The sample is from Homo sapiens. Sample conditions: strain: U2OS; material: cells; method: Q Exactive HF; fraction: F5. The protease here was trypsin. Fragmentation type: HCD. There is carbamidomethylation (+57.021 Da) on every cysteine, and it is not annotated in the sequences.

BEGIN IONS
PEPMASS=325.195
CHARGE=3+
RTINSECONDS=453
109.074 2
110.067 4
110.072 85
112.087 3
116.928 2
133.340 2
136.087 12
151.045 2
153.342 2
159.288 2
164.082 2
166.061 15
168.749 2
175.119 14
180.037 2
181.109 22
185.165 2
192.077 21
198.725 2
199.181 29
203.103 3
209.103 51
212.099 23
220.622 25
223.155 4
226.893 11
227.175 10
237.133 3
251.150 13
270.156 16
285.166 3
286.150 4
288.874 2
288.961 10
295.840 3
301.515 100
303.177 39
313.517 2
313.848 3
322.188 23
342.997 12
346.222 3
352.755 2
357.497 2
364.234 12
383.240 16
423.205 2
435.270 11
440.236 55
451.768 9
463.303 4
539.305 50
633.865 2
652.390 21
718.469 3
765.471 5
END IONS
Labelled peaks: 110.072 = immonium H; 112.087 = immonium R-NH3; 175.119 = y1; 181.109 = a2; 199.181 = int LI-CO; 209.103 = b2; 220.622 = y3²⁺; 223.155 = int HL-CO; 227.175 = int LI; 237.133 = int VH; 251.150 = int HL; 270.156 = y4²⁺; 285.166 = y2-H2O; 286.150 = y2-NH3; 301.515 = y7³⁺; 303.177 = y2; 322.188 = b3; 364.234 = int HLI; 383.240 = y6²⁺; 423.205 = y3-NH3; 435.270 = b4; 440.236 = y3; 451.768 = y7²⁺; 463.303 = int HLIV; 539.305 = y4; 652.390 = y5; 765.471 = y6
Rank 1: AHLIVHQR, probability 0.99
Modified residues: none; Formula: C43H72N16O10; Matched intensity: 80%; Bond coverage: 7 of 7; Protein: Zinc finger protein 175 (ZNF175, Q9Y473); Observed mass: 972.563 Da; Order not shown by the fragments: none